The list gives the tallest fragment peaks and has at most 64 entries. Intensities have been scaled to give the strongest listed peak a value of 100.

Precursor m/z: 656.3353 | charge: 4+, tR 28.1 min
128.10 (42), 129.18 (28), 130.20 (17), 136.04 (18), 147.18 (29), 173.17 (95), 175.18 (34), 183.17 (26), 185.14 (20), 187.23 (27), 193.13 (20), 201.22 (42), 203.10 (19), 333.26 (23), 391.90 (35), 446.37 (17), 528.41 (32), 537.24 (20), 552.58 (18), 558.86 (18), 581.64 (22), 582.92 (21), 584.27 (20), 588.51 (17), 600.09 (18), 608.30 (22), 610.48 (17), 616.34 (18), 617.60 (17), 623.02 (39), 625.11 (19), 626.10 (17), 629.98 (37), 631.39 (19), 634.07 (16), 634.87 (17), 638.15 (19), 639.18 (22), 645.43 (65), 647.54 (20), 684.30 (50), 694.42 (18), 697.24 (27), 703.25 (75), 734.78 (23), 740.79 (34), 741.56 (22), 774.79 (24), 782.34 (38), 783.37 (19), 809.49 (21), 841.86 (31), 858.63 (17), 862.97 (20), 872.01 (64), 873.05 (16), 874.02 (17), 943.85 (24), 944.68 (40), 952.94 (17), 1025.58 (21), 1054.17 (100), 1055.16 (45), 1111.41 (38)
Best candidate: VTTTIGYGSPNKANSYSVHGAALGEK
Probability: 0.99
PTMs: none
Calculated monoisotopic mass: 2621.3085 Da
Precursor error: +1.4 ppm
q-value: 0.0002
Neutral mass: 2621.312 Da
Assigned peaks:
136.04	immonium Y
147.18	y(1)
173.17	a(2)
183.17	b(2)-H2O
201.22	b(2)
333.26	y(3)
391.90	y(8)++
446.37	y(4)
588.51	y(6)
629.98	y(19)+++
645.43	y(7)
684.30	y(20)+++
703.25	b(14)++ or y(21)+++
740.79	y(22)+++
774.79	y(23)+++
782.34	y(8)
783.37	y(8) 13C
841.86	y(25)+++
1025.58	y(20)++
1054.17	y(21)++

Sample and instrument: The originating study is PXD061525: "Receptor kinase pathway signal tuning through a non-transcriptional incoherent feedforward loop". The origin of the sample is Arabidopsis thaliana. The sample: treatment: mock; material: seedlings; time: 2 h treatment; extract: anti-GFP immunoprecipitate, MAKR5 gel band 60-100 kDa. The digest was prepared with trypsin. Source instrument: Orbitrap Fusion. Fragment masses are of low resolution, good to about 0.5 m/z.